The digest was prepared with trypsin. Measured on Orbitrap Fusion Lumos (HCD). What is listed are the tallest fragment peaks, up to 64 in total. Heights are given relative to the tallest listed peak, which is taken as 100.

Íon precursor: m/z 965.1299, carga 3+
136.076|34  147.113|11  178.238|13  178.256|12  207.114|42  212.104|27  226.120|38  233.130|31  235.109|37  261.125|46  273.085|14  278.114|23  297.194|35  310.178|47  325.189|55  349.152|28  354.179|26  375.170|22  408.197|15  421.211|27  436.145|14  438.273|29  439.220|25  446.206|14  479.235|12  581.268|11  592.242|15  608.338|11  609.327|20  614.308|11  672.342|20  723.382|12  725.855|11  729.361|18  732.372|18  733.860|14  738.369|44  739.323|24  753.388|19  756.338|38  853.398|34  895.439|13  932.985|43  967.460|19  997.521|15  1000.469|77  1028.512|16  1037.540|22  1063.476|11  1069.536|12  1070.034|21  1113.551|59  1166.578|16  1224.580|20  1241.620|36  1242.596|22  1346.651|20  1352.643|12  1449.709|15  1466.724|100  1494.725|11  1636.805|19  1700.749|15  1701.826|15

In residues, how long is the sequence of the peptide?
Peptide length = 25 residues.

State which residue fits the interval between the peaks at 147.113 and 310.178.
The distance between the peaks is 163.065, which fits the residue mass of tyrosine (Y), 163.063.

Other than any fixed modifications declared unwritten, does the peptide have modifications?
Yes, specifically oxidation on M13.

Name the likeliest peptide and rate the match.
AYNPYFPGGIISM[Oxidation]PQQLFDEGIEYK, 99%

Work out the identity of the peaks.
y12 at 1466.72; y8 at 1000.47; y9 at 1113.55; internal PGGI at 325.19; y2 at 310.18; internal PY at 261.13; y6 at 738.37; a2 at 207.11; internal PQ at 226.12; b6 at 756.34; b2 at 235.11; y10 at 1241.62; imm(Y) at 136.08; b7 at 853.40; internal PY-CO at 233.13; internal PGGII at 438.27; b3 at 349.15; y3-H2O at 421.21; internal NP at 212.10; internal PQQ at 354.18; y3 at 439.22; internal YN at 278.11; y19-CH4SO 2+ at 1037.54; internal YNP at 375.17; y19 2+ 13C at 1070.03; y5 at 609.33; internal PQQLFD at 729.36; y12-NH3 at 1449.71; b5-NH3 at 592.24; internal PYF at 408.20; b4 at 446.21; y12 2+ at 733.86; y11-NH3 at 1352.64; y19 2+ at 1069.54; y1 at 147.11